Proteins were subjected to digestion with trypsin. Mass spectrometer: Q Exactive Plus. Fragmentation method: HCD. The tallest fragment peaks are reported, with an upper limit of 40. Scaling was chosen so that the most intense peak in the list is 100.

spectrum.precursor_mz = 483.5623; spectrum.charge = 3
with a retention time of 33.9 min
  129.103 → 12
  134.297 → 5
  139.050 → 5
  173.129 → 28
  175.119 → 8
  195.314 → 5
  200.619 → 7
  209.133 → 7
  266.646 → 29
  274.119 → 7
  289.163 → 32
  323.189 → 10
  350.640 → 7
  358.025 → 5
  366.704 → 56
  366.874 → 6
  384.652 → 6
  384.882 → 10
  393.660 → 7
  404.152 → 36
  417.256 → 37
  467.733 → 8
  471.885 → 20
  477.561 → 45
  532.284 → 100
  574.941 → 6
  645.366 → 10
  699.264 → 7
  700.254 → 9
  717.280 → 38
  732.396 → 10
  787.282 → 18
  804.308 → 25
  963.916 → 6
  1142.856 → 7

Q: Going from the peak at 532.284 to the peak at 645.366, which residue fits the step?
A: They sit 113.082 apart, and that matches leucine or isoleucine (L/I) (residue mass 113.084).

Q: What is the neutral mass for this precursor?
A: The value is 1447.665 Da, the product of (m/z − 1.00728) and 3.

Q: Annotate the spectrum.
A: {"y1+": 175.119, "y2+": 289.163, "y3+": 417.256, "y3++": 209.133, "y4+": 532.284, "y4++": 266.646, "y5+": 645.366, "y5++": 323.189, "y6+": 732.396, "y6++": 366.704, "y8++": 467.733, "b6+": 717.280, "b7+": 804.308, "y3-NH3++": 200.619, "b6-H2O+": 699.264, "b6-NH3+": 700.254, "b7-NH3+": 787.282, "b7-H2O++": 393.660, "p-H2O+++": 477.561}

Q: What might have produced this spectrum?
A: QDRDSDSLDKNR
Posterior probability: 99%

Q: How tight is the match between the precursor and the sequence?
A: Taking 483.5623 as the calculated m/z, the error equals -0.1 ppm.

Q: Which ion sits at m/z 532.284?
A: m/z 532.284 is assigned as y4+, that is, the last 4 residues (DKNR), charge 1+.

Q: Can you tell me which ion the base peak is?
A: Identity of m/z 532.284: y4+ - the last 4 residues (DKNR), charge 1+.

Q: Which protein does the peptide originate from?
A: Colicin I receptor (cirA, P17315, Escherichia coli), residues 260 to 271.